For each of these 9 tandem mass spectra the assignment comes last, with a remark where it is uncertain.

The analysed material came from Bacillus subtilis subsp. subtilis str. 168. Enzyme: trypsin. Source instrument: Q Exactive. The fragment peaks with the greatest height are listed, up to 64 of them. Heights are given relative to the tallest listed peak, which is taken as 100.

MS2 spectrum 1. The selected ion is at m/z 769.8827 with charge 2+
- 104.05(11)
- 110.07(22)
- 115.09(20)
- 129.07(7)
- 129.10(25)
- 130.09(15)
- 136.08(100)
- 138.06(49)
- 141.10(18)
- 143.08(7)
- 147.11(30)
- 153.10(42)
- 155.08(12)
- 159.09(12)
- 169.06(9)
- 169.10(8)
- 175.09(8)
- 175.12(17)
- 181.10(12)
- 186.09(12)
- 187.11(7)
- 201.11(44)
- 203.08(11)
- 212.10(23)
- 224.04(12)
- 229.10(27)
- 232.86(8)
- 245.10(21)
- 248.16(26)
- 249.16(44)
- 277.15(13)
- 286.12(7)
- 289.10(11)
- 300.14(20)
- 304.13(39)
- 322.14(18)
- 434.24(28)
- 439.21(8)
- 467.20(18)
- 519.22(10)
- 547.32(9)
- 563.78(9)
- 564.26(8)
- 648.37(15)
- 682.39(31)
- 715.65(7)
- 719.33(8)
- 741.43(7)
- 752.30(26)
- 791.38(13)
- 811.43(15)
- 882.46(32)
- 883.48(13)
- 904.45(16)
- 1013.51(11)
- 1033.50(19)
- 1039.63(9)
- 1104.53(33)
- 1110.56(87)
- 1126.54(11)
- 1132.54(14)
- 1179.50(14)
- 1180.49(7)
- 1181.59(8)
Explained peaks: -
Matches: none found

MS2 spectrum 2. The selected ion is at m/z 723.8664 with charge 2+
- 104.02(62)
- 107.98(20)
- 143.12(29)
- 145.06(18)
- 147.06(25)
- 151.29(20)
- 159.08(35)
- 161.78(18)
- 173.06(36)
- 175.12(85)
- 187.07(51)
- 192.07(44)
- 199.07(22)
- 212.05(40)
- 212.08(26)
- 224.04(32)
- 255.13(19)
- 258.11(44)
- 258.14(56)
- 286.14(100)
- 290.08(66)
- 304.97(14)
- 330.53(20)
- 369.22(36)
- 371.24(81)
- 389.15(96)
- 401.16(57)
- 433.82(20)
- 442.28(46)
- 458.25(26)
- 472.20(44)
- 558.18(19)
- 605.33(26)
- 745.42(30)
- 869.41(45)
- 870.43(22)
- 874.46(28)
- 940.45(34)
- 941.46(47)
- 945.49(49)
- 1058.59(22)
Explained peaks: 175.12: y1; 745.42: y7; 874.46: y8; 945.49: y9; 1058.59: y10; 290.08: b2; 389.15: b3; 147.06: a1; 258.11: int. AEG; 286.14: int. EGV
Matches:
1. C[+71.0371]DVIAEGVVE[+14.0157]ATR (prob. 35%)

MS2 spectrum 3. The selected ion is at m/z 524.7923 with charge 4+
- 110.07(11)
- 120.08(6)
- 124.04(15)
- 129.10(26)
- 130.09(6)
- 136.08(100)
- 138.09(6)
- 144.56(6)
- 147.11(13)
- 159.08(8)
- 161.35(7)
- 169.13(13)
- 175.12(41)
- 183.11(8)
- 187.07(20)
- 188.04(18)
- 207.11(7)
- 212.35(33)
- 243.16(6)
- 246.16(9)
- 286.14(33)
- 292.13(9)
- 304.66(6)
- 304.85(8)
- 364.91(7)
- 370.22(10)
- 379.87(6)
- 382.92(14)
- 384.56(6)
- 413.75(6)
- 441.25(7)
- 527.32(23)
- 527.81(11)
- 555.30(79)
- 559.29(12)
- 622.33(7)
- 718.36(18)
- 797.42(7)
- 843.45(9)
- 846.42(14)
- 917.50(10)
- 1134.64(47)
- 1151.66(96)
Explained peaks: 175.12: y1; 413.75: y6^2; 527.81: y8^2; 1151.66: y9; 384.56: y9^3; 370.22: b4; 441.25: b5; 555.30: b6; 718.36: b7; 846.42: b8; 1134.64: y9-NH3; 120.08: b2-NH3^2; 292.13: int. YQ; 136.08: Y immonium
Matches:
1. RVGGANYQVPVEVRPE[+14.0157]RR (prob. 40%)
2. RVGGANYQVPVEVR[+14.0157]PERR (prob. 20%)
3. RVGGANYQVPVEVRPER[+14.0157]R (prob. 20%)
4. RVGGANYQVPVE[+14.0157]VRPERR (prob. 5%)
The site of the modification is ambiguous.

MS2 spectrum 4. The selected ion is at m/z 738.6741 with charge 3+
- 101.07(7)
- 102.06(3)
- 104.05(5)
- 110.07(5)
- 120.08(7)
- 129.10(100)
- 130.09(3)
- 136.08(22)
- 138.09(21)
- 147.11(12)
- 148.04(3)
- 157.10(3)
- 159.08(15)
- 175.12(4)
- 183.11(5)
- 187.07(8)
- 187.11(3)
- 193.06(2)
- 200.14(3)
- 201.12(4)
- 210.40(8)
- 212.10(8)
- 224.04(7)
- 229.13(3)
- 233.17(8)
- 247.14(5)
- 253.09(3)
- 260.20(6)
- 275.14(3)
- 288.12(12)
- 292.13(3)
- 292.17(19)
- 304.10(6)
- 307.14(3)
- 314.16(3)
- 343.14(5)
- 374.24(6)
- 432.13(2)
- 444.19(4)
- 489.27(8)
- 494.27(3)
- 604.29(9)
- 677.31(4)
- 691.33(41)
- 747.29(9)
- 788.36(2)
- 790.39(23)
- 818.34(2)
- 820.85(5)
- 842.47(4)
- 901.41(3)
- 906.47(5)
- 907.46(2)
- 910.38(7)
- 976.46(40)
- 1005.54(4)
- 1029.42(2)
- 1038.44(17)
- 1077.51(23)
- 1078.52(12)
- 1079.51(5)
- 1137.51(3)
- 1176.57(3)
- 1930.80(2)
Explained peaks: 147.11: y1; 260.20: y2; 374.24: y3; 489.27: y4; 604.29: y5; 691.33: y6; 790.39: y7; 976.46: y9; 1077.51: y10; 1176.57: y11; 292.17: b2; 910.38: b7; 1038.44: b8; 1137.51: b9; 129.10: y1-H2O; 130.09: y1-NH3; 275.14: b2-NH3; 159.08: int. TG; 183.11: int. VT-H2O; 187.07: int. GE; 187.11: int. VS; 201.12: int. VT; 288.12: int. TGE; 432.13: int. SDDN; 101.07: Q immonium; 102.06: E immonium; 104.05: M immonium; 136.08: Y immonium
Matches:
1. YKPN[+0.9840]MTC[+71.0371]QVTGEVSDDNLK (prob. 80%)

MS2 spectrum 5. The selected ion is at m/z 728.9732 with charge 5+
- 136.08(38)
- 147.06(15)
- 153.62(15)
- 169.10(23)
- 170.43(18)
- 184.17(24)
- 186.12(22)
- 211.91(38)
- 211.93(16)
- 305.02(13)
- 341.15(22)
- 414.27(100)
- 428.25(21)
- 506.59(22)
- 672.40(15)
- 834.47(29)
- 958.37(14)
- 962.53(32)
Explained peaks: 414.27: y4; 834.47: y8; 962.53: y9; 428.25: b4; 186.12: y2-H2O; 341.15: int. PEN; 136.08: Y immonium
Matches:
1. LTNVYGPTETC[+71.0371]VDASVHPVIPENAVQSAYVPIGK as its M+1 isotope (prob. 60%)

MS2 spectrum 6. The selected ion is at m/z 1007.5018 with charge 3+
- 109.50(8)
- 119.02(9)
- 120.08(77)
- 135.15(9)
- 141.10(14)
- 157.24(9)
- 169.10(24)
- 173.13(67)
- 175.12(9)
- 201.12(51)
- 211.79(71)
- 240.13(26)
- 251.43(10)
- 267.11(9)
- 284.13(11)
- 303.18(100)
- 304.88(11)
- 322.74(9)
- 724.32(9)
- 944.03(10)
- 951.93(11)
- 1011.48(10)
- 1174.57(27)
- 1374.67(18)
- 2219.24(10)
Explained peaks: 175.12: y1; 303.18: y2; 1011.48: y9; 1174.57: y10; 1374.67: y12; 201.12: b2; 173.13: a2; 141.10: int. PA-CO; 169.10: int. PA; 240.13: int. PAA; 120.08: F immonium
Matches:
1. SIFPAASMTVLGDINQSIYAHTINGDQR as its M+1 isotope (prob. 30%)
2. SIFPAASMTVLGDINQSIYAHTVQGDQR as its M+1 isotope (prob. 20%)
3. SIFPAASMTVLGDIN[+0.9840]QSIYAHTINGDQR (prob. 5%)

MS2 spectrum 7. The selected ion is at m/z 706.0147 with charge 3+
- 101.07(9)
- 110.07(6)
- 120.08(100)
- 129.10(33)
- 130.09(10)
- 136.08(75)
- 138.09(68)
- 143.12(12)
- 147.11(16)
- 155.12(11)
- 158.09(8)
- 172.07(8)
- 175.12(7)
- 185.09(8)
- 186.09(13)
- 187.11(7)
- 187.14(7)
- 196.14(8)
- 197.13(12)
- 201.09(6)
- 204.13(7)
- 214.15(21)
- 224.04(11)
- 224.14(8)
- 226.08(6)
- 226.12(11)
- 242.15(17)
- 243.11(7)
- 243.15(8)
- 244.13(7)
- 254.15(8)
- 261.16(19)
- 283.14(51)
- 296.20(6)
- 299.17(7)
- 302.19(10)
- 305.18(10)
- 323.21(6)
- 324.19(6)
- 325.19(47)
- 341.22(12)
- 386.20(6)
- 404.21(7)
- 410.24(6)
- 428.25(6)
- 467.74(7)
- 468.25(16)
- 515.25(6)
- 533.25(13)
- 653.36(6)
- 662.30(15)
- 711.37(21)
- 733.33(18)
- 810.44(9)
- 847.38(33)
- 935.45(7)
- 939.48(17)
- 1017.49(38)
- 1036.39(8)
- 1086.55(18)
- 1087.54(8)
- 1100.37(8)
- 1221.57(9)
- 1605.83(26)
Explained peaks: 147.11: y1; 261.16: y2; 404.21: y3; 533.25: y4; 662.30: y5; 733.33: y6; 847.38: y7; 1017.49: y9; 1221.57: y11; 242.15: b2; 341.22: b3; 428.25: b4; 653.36: b7; 129.10: y1-H2O; 130.09: y1-NH3; 243.15: y2-H2O; 244.13: y2-NH3; 386.20: y3-H2O; 515.25: y4-H2O; 224.14: b2-H2O; 323.21: b3-H2O; 324.19: b3-NH3; 410.24: b4-H2O; 935.45: b10-NH3; 101.07: a1; 214.15: a2; 226.12: int. PAG; 299.17: int. LNA; 120.08: F immonium
Matches:
1. QLVSPAGNQGFGLNAEEE[+14.0157]NK (prob. 90%)
Modifications: methylation on E18; Bonds covered: 13 of 19

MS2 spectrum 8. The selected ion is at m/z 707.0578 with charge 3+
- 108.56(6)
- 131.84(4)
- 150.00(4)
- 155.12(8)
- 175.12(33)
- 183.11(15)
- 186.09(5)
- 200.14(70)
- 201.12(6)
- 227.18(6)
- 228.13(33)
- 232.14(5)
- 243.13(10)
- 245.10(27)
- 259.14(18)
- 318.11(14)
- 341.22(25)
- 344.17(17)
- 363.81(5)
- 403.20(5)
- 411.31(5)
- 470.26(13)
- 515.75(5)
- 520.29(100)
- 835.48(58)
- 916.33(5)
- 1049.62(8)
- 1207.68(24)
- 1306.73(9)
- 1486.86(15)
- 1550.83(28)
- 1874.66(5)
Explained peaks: 175.12: y1; 232.14: y2; 835.48: y7; 1049.62: y9; 1207.68: y11; 1306.73: y12; 1550.83: y14; 228.13: b2; 341.22: b3; 470.26: b4; 200.14: a2; 227.18: int. LI; 243.13: int. IE; 245.10: int. PM[+15.9949]; 344.17: int. VPM[+15.9949]
Matches:
1. NLIEVPM[+15.9949]VGTTIPHE[+14.0157]IIGR (prob. 85%)
Modifications: oxidation on M7 and methylation on E15; Bonds covered: 10 of 18

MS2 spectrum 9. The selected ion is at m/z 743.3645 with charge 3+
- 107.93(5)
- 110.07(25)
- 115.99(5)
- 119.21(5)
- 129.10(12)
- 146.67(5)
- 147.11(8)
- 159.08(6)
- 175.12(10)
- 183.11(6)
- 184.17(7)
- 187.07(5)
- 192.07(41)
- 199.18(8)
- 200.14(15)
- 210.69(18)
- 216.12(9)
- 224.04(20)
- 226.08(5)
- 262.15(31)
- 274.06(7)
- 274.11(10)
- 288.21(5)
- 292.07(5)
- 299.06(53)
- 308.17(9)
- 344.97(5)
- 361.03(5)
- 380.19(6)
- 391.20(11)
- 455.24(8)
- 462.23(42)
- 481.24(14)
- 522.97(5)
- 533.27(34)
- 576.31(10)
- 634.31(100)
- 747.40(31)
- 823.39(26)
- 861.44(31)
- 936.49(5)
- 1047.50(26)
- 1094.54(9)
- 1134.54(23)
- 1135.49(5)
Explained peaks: 175.12: y1; 262.15: y2; 391.20: y3; 462.23: y4; 533.27: y5; 634.31: y6; 747.40: y7; 861.44: y8; 1047.50: y10; 1134.54: y11; 380.19: b3; 481.24: b4; 823.39: b7; 1094.54: b10; 159.08: int. SA; 187.07: int. GE; 274.11: int. SGE; 110.07: H immonium
Matches:
1. LEHTINN[+0.9840]LSASGENLTAAESR (prob. 60%)
2. LEHTIN[+0.9840]NLSASGENLTAAESR (prob. 35%)
The site of the modification is ambiguous.